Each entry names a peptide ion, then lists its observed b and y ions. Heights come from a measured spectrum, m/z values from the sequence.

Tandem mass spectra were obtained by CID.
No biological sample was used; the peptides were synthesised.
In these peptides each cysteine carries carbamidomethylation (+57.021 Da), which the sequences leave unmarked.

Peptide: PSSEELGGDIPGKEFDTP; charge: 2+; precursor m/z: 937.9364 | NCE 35
872.36 [100] [b9]; 1003.51 [79] [y9]; 643.29 [13] [b6]; 985.45 [13] [b10]; 1232.58 [12] [y12];
757.34 [10] [b8]; 530.21 [6] [b5]; 889.41 [6] [y17++]; 802.38 [5] [y15++]; 1118.54 [5] [y10];
1345.66 [5] [y13]; 890.43 [4] [y8]; 1175.56 [4] [y11]; 401.17 [3] [b4]; 700.31 [3] [b7];
559.77 [2] [y10++]; 829.88 [2] [b16++]; 845.89 [2] [y16++]; 880.40 [2] [b17++]; 1474.71 [2] [y14];
772.37 [1] [b15++]; 1603.75 [1] [y15]

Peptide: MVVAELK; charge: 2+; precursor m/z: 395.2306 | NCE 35
559.34 [100] [y5]; 231.12 [40] [b2]; 658.41 [15] [y6]; 460.28 [12] [y4]; 260.20 [10] [y2];
389.24 [8] [y3]; 330.18 [7] [b3]; 530.26 [5] [b5]; 147.11 [2] [y1]; 280.18 [2] [y5++];
643.35 [1] [b6]

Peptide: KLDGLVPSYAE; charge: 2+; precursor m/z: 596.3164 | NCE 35
566.25 [100] [y5]; 626.39 [98] [b6]; 522.79 [19] [b10++]; 527.32 [19] [b5]; 665.31 [19] [y6];
973.54 [16] [b9]; 1044.57 [14] [b10]; 219.10 [5] [y2]; 487.27 [3] [b9++]; 810.47 [3] [b8];
723.44 [2] [b7]; 382.16 [1] [y3]; 469.19 [1] [y4]; 950.45 [1] [y9]